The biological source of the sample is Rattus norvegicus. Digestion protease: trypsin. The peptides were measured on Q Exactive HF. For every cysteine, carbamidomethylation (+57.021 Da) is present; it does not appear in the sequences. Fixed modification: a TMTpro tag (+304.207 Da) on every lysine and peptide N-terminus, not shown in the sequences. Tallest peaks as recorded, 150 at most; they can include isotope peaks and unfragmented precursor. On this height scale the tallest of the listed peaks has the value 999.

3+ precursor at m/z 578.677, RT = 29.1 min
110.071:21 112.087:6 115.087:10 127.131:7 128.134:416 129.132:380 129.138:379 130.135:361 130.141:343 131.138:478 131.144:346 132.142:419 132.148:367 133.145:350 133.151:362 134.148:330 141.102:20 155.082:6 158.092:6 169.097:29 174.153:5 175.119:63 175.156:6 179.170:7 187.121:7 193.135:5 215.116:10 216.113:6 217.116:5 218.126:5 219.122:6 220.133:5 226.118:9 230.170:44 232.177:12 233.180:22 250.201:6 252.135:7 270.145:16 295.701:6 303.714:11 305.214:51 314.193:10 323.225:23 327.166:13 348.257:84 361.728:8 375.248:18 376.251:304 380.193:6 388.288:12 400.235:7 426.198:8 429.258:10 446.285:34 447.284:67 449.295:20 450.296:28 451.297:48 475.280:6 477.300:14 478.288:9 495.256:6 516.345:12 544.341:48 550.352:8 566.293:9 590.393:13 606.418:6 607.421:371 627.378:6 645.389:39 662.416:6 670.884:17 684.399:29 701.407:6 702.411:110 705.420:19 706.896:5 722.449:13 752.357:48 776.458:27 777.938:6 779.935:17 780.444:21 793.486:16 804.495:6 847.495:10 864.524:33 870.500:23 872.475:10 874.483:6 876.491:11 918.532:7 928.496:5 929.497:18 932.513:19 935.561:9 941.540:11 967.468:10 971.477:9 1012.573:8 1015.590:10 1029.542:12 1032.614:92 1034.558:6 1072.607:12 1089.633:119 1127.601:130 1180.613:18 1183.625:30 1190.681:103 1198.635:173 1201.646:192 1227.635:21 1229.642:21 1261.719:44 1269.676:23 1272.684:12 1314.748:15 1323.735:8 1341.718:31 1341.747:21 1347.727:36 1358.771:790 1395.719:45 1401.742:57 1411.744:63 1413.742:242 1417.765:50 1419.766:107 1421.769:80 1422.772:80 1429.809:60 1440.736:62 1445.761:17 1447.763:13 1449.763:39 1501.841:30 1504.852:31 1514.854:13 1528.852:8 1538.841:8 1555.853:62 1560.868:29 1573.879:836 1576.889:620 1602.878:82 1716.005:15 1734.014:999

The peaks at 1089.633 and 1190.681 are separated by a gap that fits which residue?
Observed 101.048, residue mass 101.048, matched to threonine (T).

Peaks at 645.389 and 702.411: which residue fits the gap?
The spacing of 57.022 matches glycine (G), whose residue mass is 57.021.

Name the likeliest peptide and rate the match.
- APATGPAAADKR 0.99

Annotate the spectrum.
y1 175.119, y2 607.421, y3 722.449, y3++ 361.728, y4 793.486, y5 864.524, y6 935.561, y7 1032.614, y8 1089.633, y9 1190.681, y10 1261.719, y11 1358.771, b1 376.251, b3 544.341, b4 645.389, b5 702.411, b7 870.500, b8 941.540, b9 1012.573, b10 1127.601, y1-NH3 158.092, y2-NH3 590.393, y2-NH3++ 295.701, y3-NH3 705.420, y4-NH3 776.458, y5-NH3 847.495, y6-NH3 918.532, y7-NH3 1015.590, y8-NH3 1072.607, y11-NH3 1341.747, y11-H2O++ 670.884, b4-H2O 627.378, b5-H2O 684.399, a1 348.257, a3 516.345, p 1734.014, internal GPA 226.118, internal PAT-H2O 252.135, internal PAT 270.145, internal PATG 327.166, internal PAAAD 426.198, internal PATGPA 495.256, imm R-NH3 112.087, whole tag 305.214, reporter ion 127.131, reporter ion 128.134, reporter ion 129.132, reporter ion 129.138, reporter ion 130.135, reporter ion 130.141, reporter ion 131.138, reporter ion 131.144, reporter ion 132.142, reporter ion 132.148, reporter ion 133.145, reporter ion 133.151, reporter ion 134.148

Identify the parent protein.
Potassium/sodium hyperpolarization-activated cyclic nucleotide-gated channel 1 (Hcn1, Q9JKB0), residues 25 to 36.